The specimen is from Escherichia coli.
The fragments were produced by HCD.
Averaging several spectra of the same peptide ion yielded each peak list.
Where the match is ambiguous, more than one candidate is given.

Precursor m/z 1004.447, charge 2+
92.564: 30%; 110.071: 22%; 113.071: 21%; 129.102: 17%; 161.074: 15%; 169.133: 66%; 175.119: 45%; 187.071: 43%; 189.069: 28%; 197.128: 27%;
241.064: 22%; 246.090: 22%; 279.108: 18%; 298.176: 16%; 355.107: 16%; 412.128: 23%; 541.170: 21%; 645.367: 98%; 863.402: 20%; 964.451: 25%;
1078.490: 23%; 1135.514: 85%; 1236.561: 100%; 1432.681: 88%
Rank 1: GMGESNPVTGNTCDN(+0.98)VKQR, near certain
PTMs: deamidation on N15 | Share of listed intensity explained: 79% | From protein: Outer membrane protein A (ompA, P0A910) | Species: Escherichia coli | Stretches of unproven order: G1-M2, E4-N6, P7-V8, C13-D14, N15-Q18
Labelled peaks:
| m/z | ion |
|---|---|
| 1236.561 | y11 |
| 645.367 | y5 |
| 1432.681 | y13 |
| 1135.514 | y10 |
| 169.133 | internal PV-CO |
| 175.119 | y1 |
| 187.071 | internal GE |
| 189.069 | b2 |
| 197.128 | internal PV |
| 964.451 | y8 |
| 1078.490 | y9 |
| 246.090 | b3 |
| 863.402 | y7 |
| 298.176 | internal PVT |
| 161.074 | a2 |